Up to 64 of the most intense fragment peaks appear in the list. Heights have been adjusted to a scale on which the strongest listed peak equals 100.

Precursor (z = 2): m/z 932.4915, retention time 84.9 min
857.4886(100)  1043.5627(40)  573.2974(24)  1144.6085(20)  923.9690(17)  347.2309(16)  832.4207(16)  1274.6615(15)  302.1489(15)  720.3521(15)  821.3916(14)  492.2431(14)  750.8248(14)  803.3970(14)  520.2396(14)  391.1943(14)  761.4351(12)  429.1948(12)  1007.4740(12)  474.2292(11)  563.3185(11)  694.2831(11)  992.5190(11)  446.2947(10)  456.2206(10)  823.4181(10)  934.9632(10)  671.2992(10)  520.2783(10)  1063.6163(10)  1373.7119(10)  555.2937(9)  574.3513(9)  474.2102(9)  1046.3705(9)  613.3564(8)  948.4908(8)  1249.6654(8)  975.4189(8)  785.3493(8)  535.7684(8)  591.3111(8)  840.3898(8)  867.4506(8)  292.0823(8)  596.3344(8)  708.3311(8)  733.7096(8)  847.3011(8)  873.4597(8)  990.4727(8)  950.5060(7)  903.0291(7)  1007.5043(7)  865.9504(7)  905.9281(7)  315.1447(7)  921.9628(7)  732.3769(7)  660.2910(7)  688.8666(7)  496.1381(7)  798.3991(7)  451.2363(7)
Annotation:
- internal WQ, 315.1447
- y3, 347.2309
- internal FGSV, 391.1943
- y4, 446.2947
- b5-H2O, 474.2292
- b5, 492.2431
- a6, 563.3185
- b6-H2O, 573.2974
- y5, 574.3513
- b6, 591.3111
- b7, 720.3521
- b8-H2O, 803.3970
- b8, 821.3916
- y14-H2O²⁺, 823.4181
- y14²⁺, 832.4207
- y7, 857.4886
- precursor-NH3²⁺, 923.9690
- b9, 1007.4740
- y8, 1043.5627
- y9, 1144.6085
Leading candidate: SLFGSVETWPWQVLSK
Chance of being right: 99%
Mods: none
Formula: C89H130N20O24
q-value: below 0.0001
Protein: Heme-binding protein 1 (HEBP1, Q9NRV9)
Location: 8-23
Organism: Homo sapiens
Termini: one end was not made by the enzyme
Order taken from the database: S1-L2, F3-S5, P10-W11, L14-K16

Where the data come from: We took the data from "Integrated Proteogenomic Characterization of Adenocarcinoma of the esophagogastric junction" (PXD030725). Sample origin: Homo sapiens. Experimental condition: material: esophagogastric junction tissue. The proteins had been digested by trypsin. Mass spectrometer: autoflex.